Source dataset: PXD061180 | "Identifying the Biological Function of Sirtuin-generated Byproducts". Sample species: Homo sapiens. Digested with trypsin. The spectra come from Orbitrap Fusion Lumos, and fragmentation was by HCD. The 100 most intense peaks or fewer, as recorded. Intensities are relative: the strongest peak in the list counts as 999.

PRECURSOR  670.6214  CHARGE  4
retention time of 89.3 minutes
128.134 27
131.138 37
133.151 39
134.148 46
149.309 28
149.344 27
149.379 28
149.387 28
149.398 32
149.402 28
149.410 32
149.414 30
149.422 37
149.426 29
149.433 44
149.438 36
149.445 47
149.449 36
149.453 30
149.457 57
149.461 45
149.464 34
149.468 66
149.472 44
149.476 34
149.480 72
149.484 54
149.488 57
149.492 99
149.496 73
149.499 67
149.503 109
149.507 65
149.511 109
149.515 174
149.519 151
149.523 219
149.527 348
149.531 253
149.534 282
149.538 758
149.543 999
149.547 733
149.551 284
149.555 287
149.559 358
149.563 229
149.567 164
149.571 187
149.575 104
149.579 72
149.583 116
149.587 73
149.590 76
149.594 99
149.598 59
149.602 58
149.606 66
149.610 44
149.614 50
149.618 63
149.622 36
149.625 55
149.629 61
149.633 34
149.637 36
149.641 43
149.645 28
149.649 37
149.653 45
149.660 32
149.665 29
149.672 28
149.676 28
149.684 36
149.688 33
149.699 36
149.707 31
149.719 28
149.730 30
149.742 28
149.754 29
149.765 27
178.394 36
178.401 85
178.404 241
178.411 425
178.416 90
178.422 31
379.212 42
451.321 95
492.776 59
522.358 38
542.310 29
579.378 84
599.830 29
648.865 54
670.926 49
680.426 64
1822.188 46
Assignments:
y1	451.321
y3	579.378
y4	680.426
b6^2+	492.776
b9^2+	648.865
reporter ion	134.148
b4^2+	379.212
reporter ion	133.151
y2	522.358
reporter ion	131.138
b7^2+	542.310
reporter ion	128.134
Candidate: (tmtpro)-HSVEVQVNVM(ox)SENILTGAK(tmtpro) (prob. 90%)
Mods: a TMTpro tag on the N-terminus, oxidation on M10 and a TMTpro tag on K19; Error: +0.2 ppm; Share of listed intensity explained: 6%; Bond coverage: 8 of 18; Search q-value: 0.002; Protein match: Cytosolic acyl coenzyme A thioester hydrolase (ACOT7, O00154); Taxon: Homo sapiens; Neutral mass: 2678.456 Da; Residues whose order the peaks leave open: H1-E4, V5-Q6, N8-V9, M10-L15